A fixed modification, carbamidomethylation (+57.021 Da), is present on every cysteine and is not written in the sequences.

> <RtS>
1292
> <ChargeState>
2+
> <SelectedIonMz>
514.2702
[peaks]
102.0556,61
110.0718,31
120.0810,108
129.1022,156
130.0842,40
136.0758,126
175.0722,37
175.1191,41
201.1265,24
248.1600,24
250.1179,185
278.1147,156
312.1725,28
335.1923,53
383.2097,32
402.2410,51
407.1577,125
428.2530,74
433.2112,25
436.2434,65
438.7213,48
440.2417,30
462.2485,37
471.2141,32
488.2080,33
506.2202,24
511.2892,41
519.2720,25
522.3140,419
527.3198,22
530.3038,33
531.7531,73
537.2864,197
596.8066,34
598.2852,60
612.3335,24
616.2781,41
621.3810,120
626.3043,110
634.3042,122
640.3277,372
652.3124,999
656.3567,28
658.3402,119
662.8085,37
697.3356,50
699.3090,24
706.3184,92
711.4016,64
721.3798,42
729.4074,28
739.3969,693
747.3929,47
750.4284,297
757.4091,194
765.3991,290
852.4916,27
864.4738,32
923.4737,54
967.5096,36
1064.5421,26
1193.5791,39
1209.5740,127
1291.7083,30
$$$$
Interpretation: NYEVPLHR
P(correct): 95%
Mods: none
Calculated mass: 1026.5247 Da
Bond coverage: 5 of 7
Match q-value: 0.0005
Protein match: Malic enzyme (E6C27_scaffold82G003800, A0A5A7VH34)
Species: Cucumis melo
Observed mass: 1026.526 Da
Order not shown by the fragments: N1-Y2, P5-L6
Fragment annotation:
immonium E: 102.0556
immonium H: 110.0718
immonium Y: 136.0758
y1: 175.1191
a2: 250.1179
b2: 278.1147
y2: 312.1725
b3: 407.1577
b4-H2O: 488.2080
b4: 506.2202
y4: 522.3140
y5: 621.3810
y6: 750.4284

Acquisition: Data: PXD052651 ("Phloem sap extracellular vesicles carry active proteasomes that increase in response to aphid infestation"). Sample source (organism): Cucumis melo var. momordica. The study characterises the proteome of extracellular vesicles isolated from melon phloem sap and asks how it changes in response to aphid infestation. Vesicle samples from aphid-infested and non-infested plants were analysed; each run holds two pooled samples, with two runs per condition. Recorded for this sample: material: phloem sap extracellular vesicles. The digest was prepared with trypsin. Instrument: TripleTOF 5600.